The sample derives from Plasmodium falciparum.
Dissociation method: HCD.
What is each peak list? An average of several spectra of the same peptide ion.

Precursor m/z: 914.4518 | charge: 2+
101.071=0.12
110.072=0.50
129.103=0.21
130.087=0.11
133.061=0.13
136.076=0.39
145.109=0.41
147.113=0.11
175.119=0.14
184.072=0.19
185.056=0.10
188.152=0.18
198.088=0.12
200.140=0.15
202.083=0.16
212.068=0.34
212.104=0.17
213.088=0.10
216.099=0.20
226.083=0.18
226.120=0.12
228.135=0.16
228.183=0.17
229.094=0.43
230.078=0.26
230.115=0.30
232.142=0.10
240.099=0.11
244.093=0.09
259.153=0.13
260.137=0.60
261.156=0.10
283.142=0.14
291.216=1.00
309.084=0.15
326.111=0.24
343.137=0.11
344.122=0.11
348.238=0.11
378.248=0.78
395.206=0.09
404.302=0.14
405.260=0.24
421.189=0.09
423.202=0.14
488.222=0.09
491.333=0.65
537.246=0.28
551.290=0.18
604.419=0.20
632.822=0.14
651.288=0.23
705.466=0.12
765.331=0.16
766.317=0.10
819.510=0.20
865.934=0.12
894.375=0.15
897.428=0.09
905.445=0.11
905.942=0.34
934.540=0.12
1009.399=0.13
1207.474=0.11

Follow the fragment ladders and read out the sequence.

The precursor's neutral mass is 1826.889 Da, given m/z 914.4518 and charge 2+.

y ladder from the C-terminus, baseline water + proton = 19.018:
y1 291.216: +272.198 = K(+144.10)
y2 378.248: +87.032 = S
y3 491.333: +113.085 = L/I
y4 604.419: +113.086 = L/I
y5 705.466: +101.047 = T
y6 819.510: +114.044 = N
y7 934.540: +115.030 = D
Final y -> MH+: 893.36 = a gap, left open

For the b series, read from the N-terminus and start from a proton (1.007):
b1 260.137: +259.130 = D with the terminal +144.10
b2 423.202: +163.065 = Y
b3 537.246: +114.044 = N
b4 651.288: +114.042 = N
b5 765.331: +114.043 = N
b6 894.375: +129.044 = E
b7 1009.399: +115.024 = D

Calculated mass 1826.889 Da; matched peptide [iTRAQ4plex]-DYNNNEDNTILSK[iTRAQ4plex]. The masses do not tell L from I, so that choice is not read from the ladders.

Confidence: high
Fragment annotation:
Imm-Y 136.08
tag ion 145.11
int(NT-H2O) 198.09
int(DN-CO) 202.08
int(NT) 216.10
int(NE-H2O) 226.08
int(NN) 229.09
int(DN) 230.08
a1 232.14
int(NE) 244.09
b1 260.14
y1 291.22
int(NNN) 343.14
y2 378.25
a2 395.21
b2 423.20
y3 491.33
b3 537.25
y4 604.42
b4 651.29
y5 705.47
b5 765.33
y6 819.51
b6 894.38
prec-H2O^2+ 905.45
prec-NH3^2+ 905.94
y7 934.54
b7 1009.40
b9-NH3 1207.47